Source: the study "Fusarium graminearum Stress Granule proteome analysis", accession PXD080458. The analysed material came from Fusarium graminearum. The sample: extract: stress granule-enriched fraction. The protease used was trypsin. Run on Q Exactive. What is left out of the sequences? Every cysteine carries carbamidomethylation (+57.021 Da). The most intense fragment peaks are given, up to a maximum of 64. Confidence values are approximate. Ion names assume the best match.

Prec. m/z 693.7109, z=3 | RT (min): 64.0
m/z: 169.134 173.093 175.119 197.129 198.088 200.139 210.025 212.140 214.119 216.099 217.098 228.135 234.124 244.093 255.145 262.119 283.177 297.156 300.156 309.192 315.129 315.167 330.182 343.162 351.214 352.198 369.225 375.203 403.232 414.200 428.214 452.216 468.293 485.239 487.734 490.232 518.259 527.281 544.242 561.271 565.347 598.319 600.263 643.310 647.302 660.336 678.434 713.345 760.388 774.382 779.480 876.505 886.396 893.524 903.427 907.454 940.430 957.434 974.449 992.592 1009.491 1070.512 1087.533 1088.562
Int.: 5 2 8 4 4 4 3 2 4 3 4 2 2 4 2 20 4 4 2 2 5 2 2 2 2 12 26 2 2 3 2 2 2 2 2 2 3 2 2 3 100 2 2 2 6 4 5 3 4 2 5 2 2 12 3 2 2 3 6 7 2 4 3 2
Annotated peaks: y1 175.12, y3 369.23, y4 468.29, y5 565.35, y5²⁺ 283.18, y6 678.43, y7 779.48, y8 893.52, y9 992.59, b2 262.12, b3 375.20, b4 490.23, b5 561.27, b6 660.34, b7 774.38, b8 903.43, b9 974.45, b10 1087.53, y2-NH3 255.15, y3-H2O 351.21, y3-NH3 352.20, y8-NH3 876.51, b5-NH3 544.24, b6-NH3 643.31, b8-NH3 886.40, b9-NH3 957.43, b10-NH3 1070.51, a2 234.12, int. PV-CO 169.13, int. PV 197.13, int. NT-H2O 198.09, int. NI-CO 200.14, int. VN 214.12, int. NT 216.10, int. NI 228.14, int. NE 244.09, int. VNT-H2O 297.16, int. IDA 300.16, int. NEA 315.13, int. VNT 315.17, int. NID 343.16, int. NIDA 414.20, int. NEAI 428.21
Candidate: FNIDAVNEAIVNTIPVPPR, 99%
Chemical formula: C94H151N25O28 | Theoretical neutral mass: 2078.1160 Da | Cleavages seen: 16 of 18 | Source protein: Eukaryotic translation initiation factor 2 subunit gamma (FUG_LOCUS477297, A0A2H3FVL4) | Residues: 270-288 | Order not fixed by the main ion series: F1-N2